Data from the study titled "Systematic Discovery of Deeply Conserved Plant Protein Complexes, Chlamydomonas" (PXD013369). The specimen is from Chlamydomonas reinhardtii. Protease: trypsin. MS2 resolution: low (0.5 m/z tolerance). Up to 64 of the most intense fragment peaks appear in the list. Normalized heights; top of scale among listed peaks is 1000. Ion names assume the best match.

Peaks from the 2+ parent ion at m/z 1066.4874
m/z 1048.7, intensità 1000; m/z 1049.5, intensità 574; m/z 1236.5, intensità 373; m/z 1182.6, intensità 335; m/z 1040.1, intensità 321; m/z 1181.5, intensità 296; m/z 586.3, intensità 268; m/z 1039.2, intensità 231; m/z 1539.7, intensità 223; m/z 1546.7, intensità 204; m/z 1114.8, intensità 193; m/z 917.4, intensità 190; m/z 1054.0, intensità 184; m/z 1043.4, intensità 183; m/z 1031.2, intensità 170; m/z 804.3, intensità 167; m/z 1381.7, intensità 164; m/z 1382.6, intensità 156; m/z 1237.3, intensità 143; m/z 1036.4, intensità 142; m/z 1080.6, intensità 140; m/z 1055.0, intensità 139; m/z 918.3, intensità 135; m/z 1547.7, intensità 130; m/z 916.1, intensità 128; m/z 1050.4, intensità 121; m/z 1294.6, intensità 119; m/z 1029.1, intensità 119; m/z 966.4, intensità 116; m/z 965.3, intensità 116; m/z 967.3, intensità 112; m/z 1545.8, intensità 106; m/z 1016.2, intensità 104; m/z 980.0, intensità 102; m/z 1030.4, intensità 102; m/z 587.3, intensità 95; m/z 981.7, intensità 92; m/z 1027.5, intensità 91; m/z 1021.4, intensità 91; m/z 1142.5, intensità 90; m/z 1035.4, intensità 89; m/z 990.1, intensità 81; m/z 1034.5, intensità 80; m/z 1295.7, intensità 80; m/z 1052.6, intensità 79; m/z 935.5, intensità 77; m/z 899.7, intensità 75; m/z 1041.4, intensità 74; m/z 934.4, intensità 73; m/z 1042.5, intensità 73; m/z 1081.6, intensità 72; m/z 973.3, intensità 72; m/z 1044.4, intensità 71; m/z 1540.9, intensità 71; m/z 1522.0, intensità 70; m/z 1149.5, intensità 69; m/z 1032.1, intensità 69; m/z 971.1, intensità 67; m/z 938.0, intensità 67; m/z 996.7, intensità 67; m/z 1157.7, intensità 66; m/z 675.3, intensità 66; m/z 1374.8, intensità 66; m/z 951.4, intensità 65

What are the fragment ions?
| m/z | ion |
|---|---|
| 675.3 | y5 |
| 804.3 | y6 +E |
| 917.4 | y7 +L |
| 1080.6 | y8 +Y |
| 1181.5 | y9 +T |
| 1294.6 | y10 +I |
| 1381.7 | y11 +S |
| 1539.7 | y13 +GT |
| 951.4 | b9 |
| 1052.6 | b10 +T |
| 934.4 | b9-NH3 |
| 1034.5 | b10-H2O |
| 1035.4 | b10-NH3 |
| 918.3 | y7 iso1 |
| 1081.6 | y8 iso1 |
| 1295.7 | y10 iso1 |
| 1382.6 | y11 iso1 |
| 1540.9 | y13 iso1 |

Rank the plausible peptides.
DSFNEGTSITYLEELEER
Est. probability: 99%

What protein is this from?
2-oxoglutarate dehydrogenase, mitochondrial (CHLRE_12g537200v5, A0A2K3D581), residues 52 to 69.

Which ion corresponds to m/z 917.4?
It is y7 at m/z 917.4: the last 7 residues (LEELEER), charge 1+.